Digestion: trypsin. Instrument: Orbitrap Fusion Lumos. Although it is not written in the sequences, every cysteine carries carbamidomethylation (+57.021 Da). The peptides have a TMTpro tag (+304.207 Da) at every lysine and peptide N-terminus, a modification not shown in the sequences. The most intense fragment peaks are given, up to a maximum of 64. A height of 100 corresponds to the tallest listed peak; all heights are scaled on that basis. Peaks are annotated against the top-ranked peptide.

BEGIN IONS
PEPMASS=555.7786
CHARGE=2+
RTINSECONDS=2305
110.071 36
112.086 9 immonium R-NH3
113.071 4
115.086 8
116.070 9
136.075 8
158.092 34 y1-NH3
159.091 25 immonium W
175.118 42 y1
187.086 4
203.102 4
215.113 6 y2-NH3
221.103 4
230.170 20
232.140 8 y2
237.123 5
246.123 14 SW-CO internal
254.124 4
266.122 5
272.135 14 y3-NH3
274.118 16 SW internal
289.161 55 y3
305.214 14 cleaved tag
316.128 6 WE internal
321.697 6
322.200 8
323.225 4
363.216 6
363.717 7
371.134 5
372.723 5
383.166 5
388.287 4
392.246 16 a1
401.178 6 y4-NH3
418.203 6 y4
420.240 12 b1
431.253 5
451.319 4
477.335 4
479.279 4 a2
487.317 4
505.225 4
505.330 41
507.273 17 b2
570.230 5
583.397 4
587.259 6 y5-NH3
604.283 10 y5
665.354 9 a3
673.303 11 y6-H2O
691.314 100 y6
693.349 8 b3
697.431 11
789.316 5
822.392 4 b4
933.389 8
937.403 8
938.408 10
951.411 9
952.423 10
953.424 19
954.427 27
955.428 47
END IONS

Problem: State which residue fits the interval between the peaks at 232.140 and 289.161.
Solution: Here the gap is 57.021, a match for glycine (G) with its residue mass of 57.021.

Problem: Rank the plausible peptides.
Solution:
1. DSWEGGR: almost certain

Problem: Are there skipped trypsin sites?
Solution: No missed cleavages.

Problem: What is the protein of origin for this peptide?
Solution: Transmembrane glycoprotein NMB (Gpnmb, Q99P91), residues 71 to 77.